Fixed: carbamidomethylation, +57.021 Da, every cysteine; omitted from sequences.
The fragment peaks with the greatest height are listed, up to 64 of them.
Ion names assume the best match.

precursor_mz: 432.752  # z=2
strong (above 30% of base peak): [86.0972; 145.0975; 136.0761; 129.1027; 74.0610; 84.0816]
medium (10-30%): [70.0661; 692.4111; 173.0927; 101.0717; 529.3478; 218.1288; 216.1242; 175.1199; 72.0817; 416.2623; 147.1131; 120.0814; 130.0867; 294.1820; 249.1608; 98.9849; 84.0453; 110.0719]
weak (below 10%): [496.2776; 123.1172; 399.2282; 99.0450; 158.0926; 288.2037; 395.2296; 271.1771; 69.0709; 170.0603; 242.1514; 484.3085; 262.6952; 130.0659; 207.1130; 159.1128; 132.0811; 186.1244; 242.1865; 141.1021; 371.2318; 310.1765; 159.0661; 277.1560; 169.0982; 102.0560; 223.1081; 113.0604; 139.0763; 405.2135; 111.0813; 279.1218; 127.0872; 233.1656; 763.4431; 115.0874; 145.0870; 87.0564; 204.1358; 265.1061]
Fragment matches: 175.1199 y1 +R, 288.2037 y2 +L, 416.2623 y3 +Q, 529.3478 y4 +L, 692.4111 y5 +Y, 763.4431 y6 +A, 173.0927 b2 +TA, 158.0926 y1-17, 271.1771 y2-17, 74.0610 a1, 145.0975 a2, 242.1514 internal-LQ, 249.1608 internal-YL-28, 277.1560 internal-YL, 405.2135 internal-YLQ, 84.0453 imm Q-17, 86.0972 imm L/I, 101.0717 imm Q, 136.0761 imm Y
Putative peptide: TAYLQLR (secure)
Mods: none
Formula: C39H65N11O11
Theoretical neutral mass: 863.4865 Da
Matched intensity: 56%
Bond coverage: 6 of 6
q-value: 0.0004
Species: Nitrospira moscoviensis
Measured neutral mass: 863.489 Da
Order not fixed by the main ion series: none

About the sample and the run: In terms of species, the sample is from Nitrospira moscoviensis. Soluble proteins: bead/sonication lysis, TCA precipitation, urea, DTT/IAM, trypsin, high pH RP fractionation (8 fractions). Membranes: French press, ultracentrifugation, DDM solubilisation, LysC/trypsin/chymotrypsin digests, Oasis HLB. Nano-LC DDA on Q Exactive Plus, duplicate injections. Experimental condition: strain: M-1; genome: NZ_CP011801.1; material: cells; medium: NOB mineral salts medium with nitrite; setting: membrane bioreactor, steady state; extract: membrane protein fraction (DDM solubilised). Protein cleavage by trypsin.